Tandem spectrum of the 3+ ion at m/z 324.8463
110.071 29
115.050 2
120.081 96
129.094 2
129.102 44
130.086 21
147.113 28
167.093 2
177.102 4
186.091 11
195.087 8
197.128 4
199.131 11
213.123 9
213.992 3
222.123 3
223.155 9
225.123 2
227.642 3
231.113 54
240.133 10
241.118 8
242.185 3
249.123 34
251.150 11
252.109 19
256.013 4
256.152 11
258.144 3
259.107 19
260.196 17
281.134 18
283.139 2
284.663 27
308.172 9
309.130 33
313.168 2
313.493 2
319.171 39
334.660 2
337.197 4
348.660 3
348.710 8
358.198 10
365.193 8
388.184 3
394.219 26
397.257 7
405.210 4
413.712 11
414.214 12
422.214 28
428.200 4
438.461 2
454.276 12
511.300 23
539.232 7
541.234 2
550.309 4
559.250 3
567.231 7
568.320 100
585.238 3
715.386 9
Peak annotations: Imm-H 110.071, int GG 115.050, Imm-F 120.081, y1-18 129.102, y1-17 130.086, y1 147.113, int GH-28 167.093, int GH 195.087, y3^2 199.131, int HI-28 223.155, y4^2 227.642, b2-18 240.133, b2-17 241.118, y2-18 242.185, int HI 251.150, int GGH 252.109, y5^2 256.152, b2 258.144, y2 260.196, y6^2 284.663, int GHI 308.172, int GGGH 309.130, parent-17^3 319.171, b7-17^2 348.660, y7^2 358.198, int GGHI 365.193, b3-17 388.184, y3 397.257, b3 405.210, b8^2 413.712, y4 454.276, y5 511.300, b6-17 559.250, y6 568.320, y7 715.386
Interpretation: KEFGGGHIK (prob. 0.99)
Elemental formula: C44H69N13O12
Calculated monoisotopic mass: 971.5189 Da
Precursor neutral mass: 971.517 Da
Order not fixed by the main ion series: K1-E2

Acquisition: Species of origin: Homo sapiens. The proteins were cleaved with trypsin. Fragmentation mode: HCD.